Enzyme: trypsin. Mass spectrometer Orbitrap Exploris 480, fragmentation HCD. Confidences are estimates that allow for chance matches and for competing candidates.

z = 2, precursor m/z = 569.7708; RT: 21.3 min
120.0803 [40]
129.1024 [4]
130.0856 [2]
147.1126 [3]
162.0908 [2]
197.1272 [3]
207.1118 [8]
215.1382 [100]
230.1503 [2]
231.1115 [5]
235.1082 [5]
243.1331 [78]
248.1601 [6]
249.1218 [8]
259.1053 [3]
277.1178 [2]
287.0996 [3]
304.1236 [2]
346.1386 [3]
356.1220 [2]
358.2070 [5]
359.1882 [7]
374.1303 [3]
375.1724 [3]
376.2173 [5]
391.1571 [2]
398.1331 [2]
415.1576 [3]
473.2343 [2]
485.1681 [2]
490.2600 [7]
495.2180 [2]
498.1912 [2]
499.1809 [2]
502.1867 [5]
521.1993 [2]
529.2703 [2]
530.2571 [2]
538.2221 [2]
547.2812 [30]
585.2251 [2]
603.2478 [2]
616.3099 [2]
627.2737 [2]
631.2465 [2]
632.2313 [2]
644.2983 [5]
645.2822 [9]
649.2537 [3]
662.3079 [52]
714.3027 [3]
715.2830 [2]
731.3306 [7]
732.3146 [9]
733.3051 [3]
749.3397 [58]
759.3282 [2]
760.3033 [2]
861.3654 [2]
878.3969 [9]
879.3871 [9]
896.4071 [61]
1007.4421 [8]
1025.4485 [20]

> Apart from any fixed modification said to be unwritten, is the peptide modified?
Yes: deamidation on N5.

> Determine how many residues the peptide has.
Residues: 10.

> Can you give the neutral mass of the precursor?
The calculation (m/z − 1.00728) × 2 returns 1137.527 Da.

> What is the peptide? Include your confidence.
IEFSN(deam)GNQTK
Confidence in the match: 0.99

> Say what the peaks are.
- 120.0803: imm(F)
- 129.1024: y1-H2O
- 130.0856: y1-NH3
- 147.1126: y1
- 207.1118: int. FS-CO
- 215.1382: a2
- 230.1503: y2-H2O
- 235.1082: int. FS
- 243.1331: b2
- 248.1601: y2
- 249.1218: int. EF-CO
- 259.1053: int. EF-H2O
- 277.1178: int. EF
- 287.0996: int. N(deam)GN
- 358.2070: y3-H2O
- 359.1882: y3-NH3
- 374.1303: int. SN(deam)GN
- 375.1724: y7(2+)
- 376.2173: y3
- 415.1576: int. N(deam)GNQ
- 473.2343: y4-NH3
- 490.2600: y4
- 529.2703: y5-H2O
- 530.2571: y5-NH3
- 547.2812: y5
- 644.2983: y6-H2O
- 645.2822: y6-NH3
- 662.3079: y6
- 731.3306: y7-H2O
- 732.3146: y7-NH3
- 749.3397: y7
- 878.3969: y8-H2O
- 879.3871: y8-NH3
- 896.4071: y8
- 1007.4421: y9-H2O
- 1025.4485: y9

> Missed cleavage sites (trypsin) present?
There are none.

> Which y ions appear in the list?
y1, y2, y3, y4, y5, y6, y7, y8 and y9.

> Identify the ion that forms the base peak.
m/z 215.1382 = a2; the first 2 residues (IE), charge 1+, minus CO.